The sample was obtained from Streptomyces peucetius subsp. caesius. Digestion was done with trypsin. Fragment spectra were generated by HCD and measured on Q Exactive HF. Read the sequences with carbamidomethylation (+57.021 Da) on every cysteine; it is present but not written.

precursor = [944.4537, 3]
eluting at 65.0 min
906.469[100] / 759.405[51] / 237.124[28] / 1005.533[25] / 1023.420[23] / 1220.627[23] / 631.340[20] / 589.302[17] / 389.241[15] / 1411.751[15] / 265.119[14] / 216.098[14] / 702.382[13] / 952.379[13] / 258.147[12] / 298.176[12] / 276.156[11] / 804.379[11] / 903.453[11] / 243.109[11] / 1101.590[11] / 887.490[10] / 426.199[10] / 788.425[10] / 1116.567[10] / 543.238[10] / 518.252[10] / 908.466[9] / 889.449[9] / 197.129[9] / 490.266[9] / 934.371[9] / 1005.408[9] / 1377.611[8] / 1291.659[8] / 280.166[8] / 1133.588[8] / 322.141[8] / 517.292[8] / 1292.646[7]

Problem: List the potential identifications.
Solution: TYTDGPMWAPVTGYASQVFGANQIEK (very strong, 99%)

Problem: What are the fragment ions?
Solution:
mz,ion
197.129,int PV
216.098,int SQ
237.124,a2
243.109,int NQ
258.147,y2-H2O
265.119,b2
276.156,y2
280.166,int PVT-H2O
298.176,int PVT
322.141,int TGY
389.241,y3
517.292,y4
631.340,y5
702.382,y6
759.405,y7
889.449,y8-NH3
906.469,y8
934.371,b8-H2O
952.379,b8
1005.408,b9-H2O
1005.533,y9
1023.420,b9
1116.567,y10-NH3
1133.588,y10
1220.627,y11
1291.659,y12
1377.611,b13

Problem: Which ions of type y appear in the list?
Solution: y2, y3, y4, y5, y6, y7, y8, y9, y10, y11 and y12.

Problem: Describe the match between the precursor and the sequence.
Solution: Expected m/z 944.4497; deviation +4.2 ppm.

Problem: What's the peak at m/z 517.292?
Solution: m/z 517.292 is assigned as y4, that is, the last 4 residues (QIEK), charge 1+.

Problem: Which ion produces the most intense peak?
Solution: The ion at m/z 906.469 is y8, corresponding to the last 8 residues (FGANQIEK), charge 1+.